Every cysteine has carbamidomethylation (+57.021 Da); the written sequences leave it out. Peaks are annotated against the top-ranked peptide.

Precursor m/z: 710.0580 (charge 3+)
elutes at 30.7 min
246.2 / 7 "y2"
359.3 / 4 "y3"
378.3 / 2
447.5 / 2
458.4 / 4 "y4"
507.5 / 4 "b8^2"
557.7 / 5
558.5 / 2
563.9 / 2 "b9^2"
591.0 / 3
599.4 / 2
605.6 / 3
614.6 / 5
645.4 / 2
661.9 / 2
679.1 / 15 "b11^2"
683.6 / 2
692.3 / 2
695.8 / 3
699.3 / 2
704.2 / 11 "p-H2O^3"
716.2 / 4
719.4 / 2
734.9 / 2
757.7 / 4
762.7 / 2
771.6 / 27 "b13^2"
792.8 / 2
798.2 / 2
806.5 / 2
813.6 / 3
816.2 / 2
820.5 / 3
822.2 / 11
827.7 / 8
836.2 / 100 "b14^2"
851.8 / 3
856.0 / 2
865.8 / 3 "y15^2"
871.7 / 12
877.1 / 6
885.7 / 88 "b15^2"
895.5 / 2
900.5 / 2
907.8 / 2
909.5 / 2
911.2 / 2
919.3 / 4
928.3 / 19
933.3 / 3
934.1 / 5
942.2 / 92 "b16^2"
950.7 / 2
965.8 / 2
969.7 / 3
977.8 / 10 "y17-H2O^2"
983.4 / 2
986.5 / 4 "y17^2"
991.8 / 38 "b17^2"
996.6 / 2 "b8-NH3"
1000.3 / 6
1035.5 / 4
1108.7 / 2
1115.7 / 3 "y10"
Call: RIETVREELTEGQEVLVK [99%]
Modified residues: none | Chemical formula: C91H158N26O32 | Calculated monoisotopic mass: 2127.1535 Da | Observed mass: 2127.152 Da | Order not fixed by the main ion series: I2-E3, T4-E8, T10-E11, G12-Q13

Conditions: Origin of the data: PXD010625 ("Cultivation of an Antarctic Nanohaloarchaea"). The proteins underwent trypsin digestion. Acquisition was done on Orbitrap Fusion Lumos. The fragment scans are low resolution (about ±0.5 m/z).